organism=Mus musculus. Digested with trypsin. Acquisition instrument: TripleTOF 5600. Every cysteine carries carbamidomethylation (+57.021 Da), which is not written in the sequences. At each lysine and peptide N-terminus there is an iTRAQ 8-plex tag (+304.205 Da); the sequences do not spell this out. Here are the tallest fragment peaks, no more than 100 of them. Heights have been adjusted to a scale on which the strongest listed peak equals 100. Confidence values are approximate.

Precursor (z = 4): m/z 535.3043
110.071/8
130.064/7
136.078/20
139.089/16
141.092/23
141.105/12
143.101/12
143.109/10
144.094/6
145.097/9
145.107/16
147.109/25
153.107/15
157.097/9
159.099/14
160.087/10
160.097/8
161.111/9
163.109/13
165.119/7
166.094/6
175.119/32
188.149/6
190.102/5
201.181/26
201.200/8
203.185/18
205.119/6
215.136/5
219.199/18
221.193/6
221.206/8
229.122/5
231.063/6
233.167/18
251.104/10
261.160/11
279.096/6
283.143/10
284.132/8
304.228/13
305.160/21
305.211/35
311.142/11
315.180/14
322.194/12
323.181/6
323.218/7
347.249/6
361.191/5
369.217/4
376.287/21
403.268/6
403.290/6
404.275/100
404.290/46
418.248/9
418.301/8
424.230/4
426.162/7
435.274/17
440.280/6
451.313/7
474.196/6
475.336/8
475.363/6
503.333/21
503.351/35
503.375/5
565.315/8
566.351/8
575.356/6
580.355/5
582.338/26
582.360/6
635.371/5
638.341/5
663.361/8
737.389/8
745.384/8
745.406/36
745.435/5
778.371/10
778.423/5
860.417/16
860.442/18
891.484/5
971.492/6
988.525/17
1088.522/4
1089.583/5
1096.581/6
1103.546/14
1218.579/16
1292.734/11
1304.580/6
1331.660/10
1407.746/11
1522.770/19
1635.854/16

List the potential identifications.
VVLDDKDYFLFR, very high

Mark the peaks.
y1 at 175.119; y3 at 435.274; y4 at 582.338; y5 at 745.406; y6 at 860.442; y7 at 1292.734; y8 at 1407.746; y9 at 1522.770; y10 at 1635.854; b1 at 404.275; b2 at 503.351; y2-NH3 at 305.160; y3-NH3 at 418.248; y4-NH3 at 565.315; a1 at 376.287; a2 at 475.363; internal DDK at 663.361; imm Y at 136.078; intact tag at 305.211

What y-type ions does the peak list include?
y1, y3, y4, y5, y6, y7, y8, y9 and y10.

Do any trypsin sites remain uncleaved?
Cleavage was missed after K6, for a total of 1.